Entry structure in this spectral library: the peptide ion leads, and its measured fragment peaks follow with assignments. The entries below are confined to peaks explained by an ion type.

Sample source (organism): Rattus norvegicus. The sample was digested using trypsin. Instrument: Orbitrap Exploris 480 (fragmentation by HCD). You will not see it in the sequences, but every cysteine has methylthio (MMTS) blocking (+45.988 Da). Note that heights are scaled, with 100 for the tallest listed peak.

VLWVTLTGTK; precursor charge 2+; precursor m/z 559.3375
129.102 = 22.58 "y1-H2O"
130.086 = 8.11 "y1-NH3"
147.113 = 15.75 "y1"
159.091 = 51.07 "W immonium"
173.128 = 6.51 "internal VT-CO"
185.165 = 100.00 "a2"
201.124 = 5.39 "internal VT"
213.160 = 43.51 "b2"
215.139 = 5.26 "internal TL"
258.161 = 14.16 "internal WV-CO"
272.175 = 3.67 "internal LW-CO"
286.155 = 5.96 "internal WV"
300.171 = 7.36 "internal LW"
305.182 = 6.05 "y3"
399.240 = 7.47 "b3"
406.229 = 11.25 "y4"
444.745 = 16.16 "y8-NH3^2+"
453.257 = 3.31 "y8^2+"
519.315 = 8.72 "y5"
620.361 = 50.20 "y6"
719.428 = 52.69 "y7"
887.500 = 4.70 "y8-H2O"
905.509 = 88.09 "y8"
1018.596 = 7.66 "y9"
Probability: 0.99

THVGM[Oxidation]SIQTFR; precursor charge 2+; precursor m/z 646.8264
110.071 = 8.03 "H immonium"
175.119 = 7.26 "y1"
211.119 = 9.11 "a2"
221.104 = 4.51 "b2-H2O"
237.136 = 3.97 "internal HV"
239.114 = 100.00 "b2"
242.150 = 3.73 "internal IQ"
320.171 = 3.60 "b3-H2O"
322.190 = 3.23 "y2"
338.182 = 35.52 "b3"
395.203 = 2.98 "b4"
423.234 = 2.82 "y3"
533.281 = 2.44 "y4-H2O"
551.293 = 4.96 "y4"
596.301 = 16.80 "y10^2+"
614.826 = 22.95 "precursor-CH4SO^2+"
637.823 = 8.60 "precursor-H2O^2+"
664.375 = 3.52 "y5"
751.412 = 8.94 "y6"
834.450 = 4.77 "y7-CH4SO"
891.468 = 46.36 "y8-CH4SO"
898.448 = 5.17 "y7"
955.466 = 45.85 "y8"
990.537 = 44.68 "y9-CH4SO"
1054.534 = 47.34 "y9"
Probability: 0.99

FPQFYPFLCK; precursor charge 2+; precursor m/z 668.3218
120.081 = 100.00 "F immonium"
129.102 = 25.07 "y1-H2O"
130.086 = 14.17 "y1-NH3"
136.076 = 65.62 "Y immonium"
147.113 = 33.47 "y1"
217.134 = 17.65 "a2"
226.119 = 21.40 "internal PQ"
245.130 = 13.84 "b2"
296.109 = 16.80 "y2"
594.783 = 30.30 "y9^2+"
653.316 = 29.61 "y5"
816.373 = 17.36 "y6"
963.448 = 29.91 "y7"
1074.474 = 11.67 "y8-NH3"
1091.504 = 15.48 "y8"
Probability: 0.99

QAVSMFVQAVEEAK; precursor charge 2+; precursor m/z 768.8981
120.081 = 10.44 "F immonium"
129.102 = 11.07 "y1-H2O"
130.086 = 7.79 "y1-NH3"
147.113 = 20.03 "y1"
169.097 = 5.01 "internal VS-H2O"
172.108 = 40.58 "a2"
182.092 = 28.17 "b2-H2O"
183.075 = 10.12 "b2-NH3"
187.108 = 5.15 "internal VS"
200.103 = 70.41 "b2"
218.150 = 20.48 "y2"
281.161 = 16.77 "b3-H2O"
282.144 = 19.74 "b3-NH3"
299.171 = 56.05 "b3"
329.181 = 6.74 "y3-H2O"
347.192 = 12.04 "y3"
366.148 = 6.56 "internal SMF"
368.193 = 10.75 "b4-H2O"
369.177 = 25.61 "b4-NH3"
386.204 = 7.90 "b4"
458.228 = 4.98 "y4-H2O"
476.236 = 26.76 "y4"
499.233 = 7.08 "b5-H2O"
500.218 = 14.90 "b5-NH3"
575.303 = 19.76 "y5"
646.337 = 35.45 "y6"
647.285 = 14.95 "b6-NH3"
664.311 = 10.34 "b6"
745.372 = 8.32 "b7-H2O"
746.360 = 6.95 "b7-NH3"
756.386 = 7.04 "y7-H2O"
757.374 = 19.17 "y7-NH3"
759.885 = 82.67 "precursor-H2O^2+"
763.386 = 11.02 "b7"
774.398 = 46.85 "y7"
873.466 = 65.23 "y8"
944.465 = 8.21 "b9-H2O"
945.452 = 5.34 "b9-NH3"
1020.537 = 84.23 "y9"
1151.576 = 37.72 "y10"
1238.611 = 100.00 "y11"
1301.622 = 6.20 "b12-H2O"
1337.678 = 49.17 "y12"
1408.716 = 7.67 "y13"
Probability: 0.90

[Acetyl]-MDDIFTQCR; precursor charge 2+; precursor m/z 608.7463
120.081 = 76.27 "F immonium"
146.063 = 30.05 "a1"
174.058 = 53.03 "b1"
175.119 = 20.86 "y1"
201.124 = 26.37 "internal DI-CO"
203.066 = 10.83 "internal DD-CO"
229.119 = 9.74 "internal DI"
231.061 = 15.27 "internal DD"
289.086 = 14.34 "b2"
324.115 = 10.20 "y2"
404.112 = 28.91 "b3"
452.175 = 7.34 "y3"
553.220 = 31.30 "y4"
700.290 = 100.00 "y5"
813.368 = 16.04 "y6"
928.407 = 12.39 "y7"
1043.429 = 22.94 "y8"
Probability: 0.99